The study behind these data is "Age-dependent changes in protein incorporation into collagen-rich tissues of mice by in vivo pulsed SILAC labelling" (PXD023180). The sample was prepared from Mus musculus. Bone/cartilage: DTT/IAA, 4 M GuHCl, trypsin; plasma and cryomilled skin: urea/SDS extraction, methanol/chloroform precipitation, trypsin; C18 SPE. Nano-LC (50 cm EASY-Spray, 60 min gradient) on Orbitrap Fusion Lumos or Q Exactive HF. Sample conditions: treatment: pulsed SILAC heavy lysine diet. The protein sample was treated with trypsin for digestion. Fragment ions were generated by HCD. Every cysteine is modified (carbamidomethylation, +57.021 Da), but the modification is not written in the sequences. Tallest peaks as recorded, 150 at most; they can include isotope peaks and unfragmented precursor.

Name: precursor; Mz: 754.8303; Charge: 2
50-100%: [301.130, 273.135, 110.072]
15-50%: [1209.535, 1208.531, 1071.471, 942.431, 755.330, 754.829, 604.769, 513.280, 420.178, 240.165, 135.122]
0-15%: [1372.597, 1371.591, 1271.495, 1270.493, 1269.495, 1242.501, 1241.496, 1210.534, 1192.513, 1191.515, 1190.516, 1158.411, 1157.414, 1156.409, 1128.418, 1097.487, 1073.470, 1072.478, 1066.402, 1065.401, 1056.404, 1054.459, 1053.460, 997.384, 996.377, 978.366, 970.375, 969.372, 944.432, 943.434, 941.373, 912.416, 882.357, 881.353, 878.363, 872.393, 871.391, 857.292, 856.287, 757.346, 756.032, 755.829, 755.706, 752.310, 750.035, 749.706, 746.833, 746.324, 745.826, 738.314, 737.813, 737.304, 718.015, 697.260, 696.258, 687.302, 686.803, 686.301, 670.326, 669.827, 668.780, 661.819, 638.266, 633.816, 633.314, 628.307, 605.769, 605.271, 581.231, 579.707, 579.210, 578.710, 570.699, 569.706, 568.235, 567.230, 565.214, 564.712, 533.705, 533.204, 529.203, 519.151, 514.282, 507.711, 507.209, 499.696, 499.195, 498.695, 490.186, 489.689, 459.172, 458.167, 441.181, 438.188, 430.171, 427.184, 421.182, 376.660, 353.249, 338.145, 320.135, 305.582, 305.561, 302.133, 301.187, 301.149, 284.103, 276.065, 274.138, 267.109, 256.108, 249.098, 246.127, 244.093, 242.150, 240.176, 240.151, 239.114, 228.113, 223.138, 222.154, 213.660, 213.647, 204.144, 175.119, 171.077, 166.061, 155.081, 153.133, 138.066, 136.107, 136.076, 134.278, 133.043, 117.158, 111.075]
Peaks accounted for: 110.072 [immonium H], 111.075 [immonium H isotope], 133.043 [immonium C(cam)], 135.122 [y1-H2O], 136.076 [immonium Y], 136.107 [y1-NH3], 153.133 [y1], 222.154 [y2-H2O], 223.138 [y2-NH3], 239.114 [internal HE-CO], 240.165 [y2], 244.093 [internal NE], 249.098 [internal HE-H2O], 267.109 [internal HE], 273.135 [a2], 274.138 [a2 isotope], 276.065 [internal DC], 301.130 [b2], 302.133 [b2 isotope], 320.135 [internal HEA-H2O], 338.145 [internal HEA], 353.249 [y3], 376.660 [b6++], 420.178 [b3-H2O], 421.182 [b3-H2O isotope], 430.171 [internal YHE], 438.188 [b3], 441.181 [b7++], 489.689 [b8-H2O++], 498.695 [b8++], 499.195 [b8++ isotope], 499.696 [b8++ 2nd isotope], 513.280 [y4], 514.282 [y4 isotope], 519.151 [internal NEDC], 567.230 [b4], 568.235 [b4 isotope], 569.706 [b9-H2O++], 578.710 [b9++], 579.210 [b9++ isotope], 579.707 [b9++ 2nd isotope], 604.769 [y10++], 605.271 [y10++ isotope], 605.769 [y10++ 2nd isotope], 628.307 [y5], 638.266 [b5], 686.301 [y11++], 686.803 [y11++ isotope], 687.302 [y11++ 2nd isotope], 745.826 [parent-H2O++], 746.324 [parent-NH3++], 752.310 [b6], 754.829 [parent++], 755.330 [parent++ isotope], 755.829 [parent++ 2nd isotope], 757.346 [y6], 871.391 [y7], 872.393 [y7 isotope], 881.353 [b7], 882.357 [b7 isotope], 942.431 [y8], 943.434 [y8 isotope], 944.432 [y8 2nd isotope], 978.366 [b8-H2O], 996.377 [b8], 997.384 [b8 isotope], 1053.460 [y9-H2O], 1054.459 [y9-H2O isotope], 1071.471 [y9], 1072.478 [y9 isotope], 1128.418 [a9], 1156.409 [b9], 1157.414 [b9 isotope], 1158.411 [b9 2nd isotope], 1190.516 [y10-H2O], 1191.515 [y10-H2O isotope], 1192.513 [y10-H2O 2nd isotope], 1208.531 [y10], 1209.535 [y10 isotope], 1210.534 [y10 2nd isotope], 1241.496 [a10], 1269.495 [b10], 1270.493 [b10 isotope], 1271.495 [b10 2nd isotope], 1371.591 [y11], 1372.597 [y11 isotope]
Match: HYHEANEDCISK(+6) - very high, 99%
PTMs: a heavy SILAC label on K12 | Formula: C56[13C]6H91N19O23S | Calculated mass: 1507.6457 Da | Bonds covered: 11 of 11 | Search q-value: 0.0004 | Protein: C-type lectin domain family 3 member A (Clec3a, Q9EPW4) | Protein positions: 87-98 | Measured neutral mass: 1507.646 Da | Order not fixed by the main ion series: none